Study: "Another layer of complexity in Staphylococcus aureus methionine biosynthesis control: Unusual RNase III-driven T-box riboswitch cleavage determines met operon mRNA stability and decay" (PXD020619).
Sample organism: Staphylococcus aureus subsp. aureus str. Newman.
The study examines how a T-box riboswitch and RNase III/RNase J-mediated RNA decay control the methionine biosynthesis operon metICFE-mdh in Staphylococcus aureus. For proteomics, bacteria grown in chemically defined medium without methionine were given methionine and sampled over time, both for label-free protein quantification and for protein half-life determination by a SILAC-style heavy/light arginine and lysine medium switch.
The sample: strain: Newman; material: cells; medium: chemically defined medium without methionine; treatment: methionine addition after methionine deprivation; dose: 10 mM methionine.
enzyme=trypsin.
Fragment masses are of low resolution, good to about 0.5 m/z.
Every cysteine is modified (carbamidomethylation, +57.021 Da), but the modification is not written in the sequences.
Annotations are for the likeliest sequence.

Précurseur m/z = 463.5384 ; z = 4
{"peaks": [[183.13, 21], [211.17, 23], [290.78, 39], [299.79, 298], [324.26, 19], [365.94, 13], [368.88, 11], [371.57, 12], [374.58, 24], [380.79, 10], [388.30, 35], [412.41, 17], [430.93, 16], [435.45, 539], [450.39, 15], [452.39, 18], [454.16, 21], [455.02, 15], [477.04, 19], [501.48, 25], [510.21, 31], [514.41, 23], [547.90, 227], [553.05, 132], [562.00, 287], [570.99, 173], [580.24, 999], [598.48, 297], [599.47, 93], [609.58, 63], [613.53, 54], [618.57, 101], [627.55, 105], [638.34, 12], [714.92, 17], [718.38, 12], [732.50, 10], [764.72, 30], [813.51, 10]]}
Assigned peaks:
  388.30 y3
  501.48 y4
  598.48 y5
  299.79 y5 2+
  764.72 y14 2+
  510.21 y14 3+
  547.90 y15 3+
  580.24 y16 3+
  211.17 b2
  570.99 b11 2+
  627.55 b12 2+
  562.00 b11-H2O 2+
  618.57 b12-H2O 2+
  183.13 a2
  599.47 y5 isotope
Peptide candidates:
1. IPIVNTKGESTIPLIKK (prob. 99%)
Formula: C85H151N21O24
Theoretical neutral mass: 1850.1241 Da
Bonds covered: 7 of 16
From protein: Transaldolase (NWMN_1672, A0A0H3K955)
Location: 91-107
Organism: Staphylococcus aureus
Precursor neutral mass: 1850.124 Da
Order taken from the database: V4-T11, I15-K17